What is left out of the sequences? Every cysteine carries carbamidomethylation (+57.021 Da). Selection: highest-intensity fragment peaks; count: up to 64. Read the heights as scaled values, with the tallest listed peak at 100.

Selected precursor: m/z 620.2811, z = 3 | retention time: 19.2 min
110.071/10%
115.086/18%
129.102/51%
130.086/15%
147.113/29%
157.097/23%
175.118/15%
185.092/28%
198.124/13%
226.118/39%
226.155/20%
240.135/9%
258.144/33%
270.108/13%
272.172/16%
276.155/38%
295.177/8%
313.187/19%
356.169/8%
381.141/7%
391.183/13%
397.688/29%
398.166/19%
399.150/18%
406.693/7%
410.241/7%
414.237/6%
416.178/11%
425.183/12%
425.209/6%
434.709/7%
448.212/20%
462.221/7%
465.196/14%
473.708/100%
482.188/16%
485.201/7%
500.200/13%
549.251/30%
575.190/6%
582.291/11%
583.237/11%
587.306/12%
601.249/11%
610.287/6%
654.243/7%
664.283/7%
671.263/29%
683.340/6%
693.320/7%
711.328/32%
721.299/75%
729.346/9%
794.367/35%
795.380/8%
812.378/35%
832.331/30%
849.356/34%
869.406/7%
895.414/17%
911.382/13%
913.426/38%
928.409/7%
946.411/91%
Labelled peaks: 147.11 -> y(1); 276.16 -> y(2); 391.18 -> y(3); 462.22 -> y(4); 549.25 -> y(5); 664.28 -> y(6); 721.30 -> y(7); 849.36 -> y(8); 425.18 -> y(8)++; 946.41 -> y(9); 473.71 -> y(9)++; 185.09 -> b(2); 313.19 -> b(3); 157.10 -> b(3)++; 410.24 -> b(4); 582.29 -> b(6); 711.33 -> b(7); 356.17 -> b(7)++; 812.38 -> b(8); 406.69 -> b(8)++; 913.43 -> b(9); 129.10 -> y(1)-H2O; 130.09 -> y(1)-NH3; 258.14 -> y(2)-H2O; 832.33 -> y(8)-NH3; 416.18 -> y(8)-H2O++; 465.20 -> y(9)-NH3++; 295.18 -> b(3)-H2O; 693.32 -> b(7)-H2O; 794.37 -> b(8)-H2O; 397.69 -> b(8)-H2O++; 895.41 -> b(9)-H2O; 448.21 -> b(9)-H2O++; 683.34 -> a(7); 198.12 -> int. PQ-CO; 226.12 -> int. PQ; 226.16 -> int. PK; 270.11 -> int. PGD; 398.17 -> int. PQGD; 399.15 -> int. PGDE; 485.20 -> int. PQGDS; 500.20 -> int. PGDET; 601.25 -> int. PGDETT
Shortlist:
1. SPKPGDETTPQGDSADEK	99%
Chemical formula: C75H119N21O34 | Theoretical neutral mass: 1857.8228 Da | Share of listed intensity explained: 83% | Source protein: Kalirin (KALRN, O60229) | Species: Homo sapiens | Residues whose order the peaks leave open: S1-P2, G5-D6

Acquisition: The sample was prepared from Homo sapiens. The sample: clinical group: histologically normal; time: adult; material: platelets; extract: SDS-PAGE gel protein fractionation; method: gel fractionation, LTQ Orbitrap Elite; fraction: 11. The experiment used HCD for fragmentation.